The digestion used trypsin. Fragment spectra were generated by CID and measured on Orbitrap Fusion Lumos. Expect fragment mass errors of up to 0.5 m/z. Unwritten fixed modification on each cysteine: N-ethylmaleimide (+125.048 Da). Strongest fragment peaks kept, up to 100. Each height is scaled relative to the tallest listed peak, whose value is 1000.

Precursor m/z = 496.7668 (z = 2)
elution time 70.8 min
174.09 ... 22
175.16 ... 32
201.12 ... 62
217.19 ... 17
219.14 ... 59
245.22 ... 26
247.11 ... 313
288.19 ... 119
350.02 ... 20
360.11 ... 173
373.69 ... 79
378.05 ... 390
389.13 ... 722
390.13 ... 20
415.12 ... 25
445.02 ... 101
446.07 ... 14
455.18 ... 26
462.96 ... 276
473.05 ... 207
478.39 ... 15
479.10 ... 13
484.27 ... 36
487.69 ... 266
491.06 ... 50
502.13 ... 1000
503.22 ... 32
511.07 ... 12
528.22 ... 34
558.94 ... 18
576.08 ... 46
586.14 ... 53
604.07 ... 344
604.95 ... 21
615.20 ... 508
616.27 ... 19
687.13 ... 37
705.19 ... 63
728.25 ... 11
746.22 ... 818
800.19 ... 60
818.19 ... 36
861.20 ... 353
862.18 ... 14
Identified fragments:
- 175.16: y1 +R
- 288.19: y2 +I
- 389.13: y3 +T
- 502.13: y4 +L
- 615.20: y5 +L
- 746.22: y6 +M
- 373.69: y6++
- 861.20: y7 +D
- 247.11: b2 +MD
- 378.05: b3 +M
- 491.06: b4 +L
- 604.07: b5 +L
- 705.19: b6 +T
- 818.19: b7 +I
- 484.27: y4-H2O
- 360.11: b3-H2O
- 473.05: b4-H2O
- 586.14: b5-H2O
- 687.13: b6-H2O
- 800.19: b7-H2O
- 462.96: a4
- 576.08: a5
- 487.69: precursor-H2O++
- 390.13: y3 M+1
- 503.22: y4 M+1
- 604.95: b5 M+1
- 616.27: y5 M+1
- 862.18: y7 M+1
Potential peptides:
  MDMLLTIR (secure, 99%)
Mods: none; Molecular formula: C42H77N11O12S2; Monoisotopic mass: 991.5195 Da; Precursor error: -0.4 ppm; Share of listed intensity explained: 93%; Backbone bonds with an ion: 7 of 7; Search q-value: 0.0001; Measured neutral mass: 991.519 Da; Stretches of unproven order: none